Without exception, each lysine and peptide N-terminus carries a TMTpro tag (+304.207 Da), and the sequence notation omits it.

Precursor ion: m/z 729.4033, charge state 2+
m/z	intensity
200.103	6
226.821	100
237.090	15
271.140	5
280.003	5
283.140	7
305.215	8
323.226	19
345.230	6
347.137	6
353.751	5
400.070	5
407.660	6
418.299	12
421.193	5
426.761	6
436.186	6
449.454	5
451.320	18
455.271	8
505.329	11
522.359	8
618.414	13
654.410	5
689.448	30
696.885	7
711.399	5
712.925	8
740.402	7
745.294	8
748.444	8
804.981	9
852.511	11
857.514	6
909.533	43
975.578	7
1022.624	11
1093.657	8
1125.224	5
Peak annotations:
mz,ion
237.090,y2 +AM(ox)
436.186,y4 +AQ
418.299,b1 +L
505.329,b2 +S
618.414,b3 +I
689.448,b4 +A
852.511,b5 +Y
909.533,b6 +G
1022.624,b7 +I
1093.657,b8 +A
347.137,y3-H2O
271.140,AQA internal
305.215,whole tag
Candidate peptides: {"LSIAYGIAQAM(ox)": "firm, 99%"}
Modifications: oxidation on M11; Share of listed intensity explained: 39%; Backbone bonds with an ion: 9 of 10; Measured neutral mass: 1456.792 Da; Specificity: one end was not made by the enzyme

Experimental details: Proteins were digested with trypsin. The peptides were measured on Orbitrap Fusion Lumos.